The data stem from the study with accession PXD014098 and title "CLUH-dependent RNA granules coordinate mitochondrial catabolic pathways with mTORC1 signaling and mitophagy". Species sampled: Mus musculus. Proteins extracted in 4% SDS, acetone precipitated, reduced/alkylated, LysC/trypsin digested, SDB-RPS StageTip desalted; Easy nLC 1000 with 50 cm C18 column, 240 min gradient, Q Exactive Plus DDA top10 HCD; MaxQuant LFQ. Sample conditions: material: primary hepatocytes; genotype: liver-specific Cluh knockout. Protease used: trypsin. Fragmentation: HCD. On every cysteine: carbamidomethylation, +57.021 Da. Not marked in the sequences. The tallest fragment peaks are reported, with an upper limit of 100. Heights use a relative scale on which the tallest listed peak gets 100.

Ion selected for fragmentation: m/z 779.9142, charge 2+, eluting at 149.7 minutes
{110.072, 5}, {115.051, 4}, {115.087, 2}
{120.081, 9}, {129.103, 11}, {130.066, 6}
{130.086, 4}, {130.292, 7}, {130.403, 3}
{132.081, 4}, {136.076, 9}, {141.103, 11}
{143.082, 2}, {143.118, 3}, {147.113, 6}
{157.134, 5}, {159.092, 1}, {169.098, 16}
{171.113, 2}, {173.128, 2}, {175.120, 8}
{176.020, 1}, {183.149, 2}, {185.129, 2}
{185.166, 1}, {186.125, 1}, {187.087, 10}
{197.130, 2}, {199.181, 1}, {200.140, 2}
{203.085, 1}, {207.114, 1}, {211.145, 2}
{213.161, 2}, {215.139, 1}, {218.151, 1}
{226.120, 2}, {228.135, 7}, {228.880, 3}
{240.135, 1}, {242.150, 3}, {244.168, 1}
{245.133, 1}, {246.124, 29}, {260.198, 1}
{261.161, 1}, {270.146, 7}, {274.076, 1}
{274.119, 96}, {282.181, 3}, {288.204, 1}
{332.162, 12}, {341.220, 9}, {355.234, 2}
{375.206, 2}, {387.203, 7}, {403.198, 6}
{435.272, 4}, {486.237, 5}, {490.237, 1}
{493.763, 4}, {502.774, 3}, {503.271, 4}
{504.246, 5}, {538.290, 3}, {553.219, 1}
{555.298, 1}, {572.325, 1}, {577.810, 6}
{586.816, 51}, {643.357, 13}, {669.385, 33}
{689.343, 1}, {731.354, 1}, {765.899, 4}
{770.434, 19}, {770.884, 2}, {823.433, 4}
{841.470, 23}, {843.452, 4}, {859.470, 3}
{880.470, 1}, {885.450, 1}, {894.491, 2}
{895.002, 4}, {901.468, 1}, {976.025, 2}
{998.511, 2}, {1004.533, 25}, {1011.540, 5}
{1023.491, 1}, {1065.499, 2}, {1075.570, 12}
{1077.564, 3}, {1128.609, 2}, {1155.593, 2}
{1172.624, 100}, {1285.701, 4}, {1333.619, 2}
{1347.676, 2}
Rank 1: SWLPAYATPHFIR (0.99)
PTMs: none | Mass error: +3.0 ppm | Explained intensity: 75% | Bonds covered: 10 of 12 | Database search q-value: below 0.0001 | From protein: Long-chain fatty acid transport protein 5 (Slc27a5, Q4LDG0) | Location: 617-629 | Species: Mus musculus | Observed mass: 1557.814 Da
Peak annotations: imm. H at 110.072, imm. F at 120.081, imm. Y at 136.076, int PA-CO at 141.103, imm. W at 159.092, int PA at 169.098, y1 at 175.120, int LP-CO at 183.149, int LP at 211.145, a2 at 246.124, int FI at 261.161, int ATP at 270.146, b2 at 274.119, int LPA at 282.181, y2 at 288.204, int PAY at 332.162, b3 at 387.203, int PAYA at 403.198, y3 at 435.272, y8-H2O++ at 493.763, y8++ at 502.774, y8++ isotope at 503.271, int PAYAT at 504.246, y9++ at 538.290, b5 at 555.298, y10-H2O++ at 577.810, y10++ at 586.816, y11++ at 643.357, y5 at 669.385, y6 at 770.434, y7 at 841.470, y8 at 1004.533, y9 at 1075.570, y10-NH3 at 1155.593, y10 at 1172.624, y11 at 1285.701